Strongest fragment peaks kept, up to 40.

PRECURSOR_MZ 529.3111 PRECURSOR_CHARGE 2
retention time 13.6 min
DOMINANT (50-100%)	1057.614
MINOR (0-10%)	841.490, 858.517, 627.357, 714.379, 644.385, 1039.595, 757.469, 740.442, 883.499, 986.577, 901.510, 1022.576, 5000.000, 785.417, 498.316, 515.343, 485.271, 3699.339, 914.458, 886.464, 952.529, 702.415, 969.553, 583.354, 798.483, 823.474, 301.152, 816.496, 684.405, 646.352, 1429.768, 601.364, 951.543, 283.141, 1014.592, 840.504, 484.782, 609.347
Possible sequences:
1. AQTIEALRR [very strong]
PTMs: none; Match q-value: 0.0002; Observed mass: 1056.608 Da
Ions assigned:
* 283.141 = b3-H2O
* 301.152 = b3
* 484.782 = y8-H2O++
* 498.316 = y4-NH3
* 515.343 = y4
* 627.357 = y5-NH3
* 644.385 = y5
* 740.442 = y6-NH3
* 757.469 = y6
* 840.504 = y7-H2O
* 841.490 = y7-NH3
* 858.517 = y7
* 883.499 = b8
* 969.553 = y8-NH3
* 986.577 = y8
* 1057.614 = precursor

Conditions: Species: Adineta vaga. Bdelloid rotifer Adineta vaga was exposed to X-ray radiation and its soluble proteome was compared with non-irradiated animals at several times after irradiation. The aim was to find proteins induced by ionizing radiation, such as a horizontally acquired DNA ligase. Recorded for this sample: material: whole animal soluble protein extract. The protease here was trypsin. Instrument = timsTOF Pro.